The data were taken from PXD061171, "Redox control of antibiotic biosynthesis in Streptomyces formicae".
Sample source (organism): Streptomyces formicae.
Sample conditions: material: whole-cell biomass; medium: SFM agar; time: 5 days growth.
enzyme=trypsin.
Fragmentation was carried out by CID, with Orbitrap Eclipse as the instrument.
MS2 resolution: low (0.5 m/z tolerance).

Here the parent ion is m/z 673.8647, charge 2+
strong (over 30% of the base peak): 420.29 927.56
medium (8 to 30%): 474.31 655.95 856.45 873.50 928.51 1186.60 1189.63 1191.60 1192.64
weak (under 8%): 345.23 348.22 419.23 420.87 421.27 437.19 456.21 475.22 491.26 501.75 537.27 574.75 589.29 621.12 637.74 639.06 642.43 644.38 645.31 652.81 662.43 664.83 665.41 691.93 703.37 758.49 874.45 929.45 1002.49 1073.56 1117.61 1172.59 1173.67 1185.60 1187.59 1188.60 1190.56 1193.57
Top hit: (+304.21)-DPQLDEAVR, probability 0.99
Calculated mass: 1345.7162 Da
Matched intensity: 70%
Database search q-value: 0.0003
Protein's organism: Streptomyces formicae
Marked peaks:
345.23  y3
474.31  y4
589.29  y5
927.56  y8
420.29  b1
645.31  b3
758.49  b4
873.50  b5
1002.49  b6
1073.56  b7
1172.59  b8
856.45  b5-NH3
664.83  precursor-H2O++
475.22  y4 iso1
874.45  b5 iso1
928.51  y8 iso1
1173.67  b8 iso1